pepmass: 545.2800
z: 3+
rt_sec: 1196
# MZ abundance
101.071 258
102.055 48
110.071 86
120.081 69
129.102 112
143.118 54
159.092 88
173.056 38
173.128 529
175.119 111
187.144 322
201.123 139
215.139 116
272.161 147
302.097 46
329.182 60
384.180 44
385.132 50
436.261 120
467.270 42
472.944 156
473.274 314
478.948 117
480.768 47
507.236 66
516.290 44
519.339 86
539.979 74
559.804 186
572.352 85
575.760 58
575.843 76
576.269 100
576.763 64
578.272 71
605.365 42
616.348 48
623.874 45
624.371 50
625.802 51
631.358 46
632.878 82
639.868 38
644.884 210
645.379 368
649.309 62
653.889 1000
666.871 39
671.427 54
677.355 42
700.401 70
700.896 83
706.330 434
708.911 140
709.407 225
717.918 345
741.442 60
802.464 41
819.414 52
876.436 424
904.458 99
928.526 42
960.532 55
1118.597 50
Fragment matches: 175.119 [y1], 572.352 [y5], 671.427 [y6], 802.464 [y7], 960.532 [y9], 480.768 [y9++], 516.290 [y10++], 1118.597 [y11], 559.804 [y11++], 616.348 [y12++], 666.871 [y13++], 173.056 [b2], 302.097 [b3], 385.132 [b4-H2O], 102.055 [imm(E)]
First choice: DGETISAGTMVAKTPR 90%
Mods: none
Chemical formula: C67H116N20O25S
Precursor error: +2.5 ppm
Bonds covered: 10 of 15
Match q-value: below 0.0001
Species: Akkermansia muciniphila
Neutral mass: 1632.818 Da
Looks chimeric with: TLGIGAGQMSR, charge 2, m/z 545.79; its peaks: 215.139 [b2], 272.161 [b3], 578.272 [y5], 649.309 [y6], 706.330 [y7], 819.414 [y8], 876.436 [y9]

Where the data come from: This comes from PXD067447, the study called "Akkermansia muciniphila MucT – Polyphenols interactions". Organism(s): Akkermansia muciniphila ATCC BAA-835. Sample details: strain: MucT (ATCC BAA-835); material: cells; medium: basal medium; treatment: vehicle control; time: 12 h. Proteolytic enzyme: trypsin. The measurements used Orbitrap Exploris 480 as the mass spectrometer and HCD for fragmentation.